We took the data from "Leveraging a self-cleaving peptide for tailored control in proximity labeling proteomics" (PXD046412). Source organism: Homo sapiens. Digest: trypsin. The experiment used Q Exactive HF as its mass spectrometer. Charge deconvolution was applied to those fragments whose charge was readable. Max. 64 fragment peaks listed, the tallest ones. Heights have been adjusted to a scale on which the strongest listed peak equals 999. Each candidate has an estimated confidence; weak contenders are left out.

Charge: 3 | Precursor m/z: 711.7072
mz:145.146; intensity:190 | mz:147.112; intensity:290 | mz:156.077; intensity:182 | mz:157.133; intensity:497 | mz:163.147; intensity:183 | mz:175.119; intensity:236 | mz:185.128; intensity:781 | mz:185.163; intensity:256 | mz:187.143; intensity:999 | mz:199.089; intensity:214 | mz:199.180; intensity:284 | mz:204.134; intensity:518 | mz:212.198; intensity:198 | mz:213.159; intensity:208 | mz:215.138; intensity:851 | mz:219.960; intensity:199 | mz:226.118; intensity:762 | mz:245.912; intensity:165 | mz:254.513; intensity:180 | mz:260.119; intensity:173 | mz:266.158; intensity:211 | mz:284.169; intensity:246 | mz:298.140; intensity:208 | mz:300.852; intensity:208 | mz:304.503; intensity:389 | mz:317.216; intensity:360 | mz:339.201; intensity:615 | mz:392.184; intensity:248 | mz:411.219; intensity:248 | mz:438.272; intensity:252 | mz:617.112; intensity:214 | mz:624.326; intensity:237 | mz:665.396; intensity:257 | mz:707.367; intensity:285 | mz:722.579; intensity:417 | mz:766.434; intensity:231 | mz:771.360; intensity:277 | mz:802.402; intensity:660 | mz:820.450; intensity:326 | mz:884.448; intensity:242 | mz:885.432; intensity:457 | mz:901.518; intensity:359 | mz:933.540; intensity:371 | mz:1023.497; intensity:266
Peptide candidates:
* TLLEGPDPAELLLM(ox)GSYLGK | 0.90
PTMs: oxidation on M14
Chemical formula: C96H157N21O31S
Monoisotopic mass: 2132.1075 Da
Error: -3.6 ppm
Matched intensity: 37%
Bonds covered: 8 of 19
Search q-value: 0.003
Explained peaks:
* 187.143 = a2+
* 215.138 = b2+
* 204.134 = y2+
* 933.540 = y9-CH4SO+
* 317.216 = y3+
* 820.450 = y8-CH4SO+
* 147.112 = y1+
* 707.367 = y7-CH4SO+
* 771.360 = y7+
* 1023.497 = b10+
* 411.219 = int PAEL
* 884.448 = y8+
* 624.326 = y6+
* 298.140 = int PAE